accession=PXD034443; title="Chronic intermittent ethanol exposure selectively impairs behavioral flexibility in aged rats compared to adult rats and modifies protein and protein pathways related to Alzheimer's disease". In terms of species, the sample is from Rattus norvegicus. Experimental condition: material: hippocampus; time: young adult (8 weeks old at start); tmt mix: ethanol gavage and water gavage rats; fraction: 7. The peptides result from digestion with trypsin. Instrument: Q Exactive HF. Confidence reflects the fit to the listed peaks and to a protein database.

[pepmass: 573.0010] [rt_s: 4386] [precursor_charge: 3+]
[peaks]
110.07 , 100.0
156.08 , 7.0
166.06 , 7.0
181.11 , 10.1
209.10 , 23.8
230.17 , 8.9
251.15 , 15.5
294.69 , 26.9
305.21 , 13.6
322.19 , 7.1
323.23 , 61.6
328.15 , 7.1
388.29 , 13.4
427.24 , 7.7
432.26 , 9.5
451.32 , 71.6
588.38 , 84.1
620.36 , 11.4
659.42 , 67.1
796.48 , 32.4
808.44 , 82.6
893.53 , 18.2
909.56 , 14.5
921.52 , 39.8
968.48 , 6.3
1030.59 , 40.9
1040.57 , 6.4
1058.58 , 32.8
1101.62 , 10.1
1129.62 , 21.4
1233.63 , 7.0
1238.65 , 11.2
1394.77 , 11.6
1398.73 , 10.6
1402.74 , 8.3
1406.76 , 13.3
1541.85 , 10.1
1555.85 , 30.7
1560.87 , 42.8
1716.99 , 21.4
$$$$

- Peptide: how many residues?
  It contains 10 residues.

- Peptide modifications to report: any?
  Yes, the peptide bears a TMTpro tag on the N-terminus and a TMTpro tag on K10.

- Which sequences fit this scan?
  1) [+304.2071]-STLSDLHAHK[+304.2071]	near certain, 99%

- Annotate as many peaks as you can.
  imm(H) (110.07) | int(HA-CO) (181.11) | int(HA) (209.10) | int(LH) (251.15) | y(2)++ (294.69) | cleaved tag (305.21) | int(LHA) (322.19) | y(1)+ (451.32) | y(2)+ (588.38) | y(3)+ (659.42) | y(4)+ (796.48) | b(5)+ (808.44) | a(6)+ (893.53) | y(5)+ (909.56) | b(6)+ (921.52) | a(7)+ (1030.59) | b(7)-H2O+ (1040.57) | b(7)+ (1058.58) | a(8)+ (1101.62) | b(8)+ (1129.62) | precursor+ (1716.99)

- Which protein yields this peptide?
  Hemoglobin subunit alpha-1/2 (Hba1, P01946), residues 82 to 91; number of other genes with the same peptide: 4.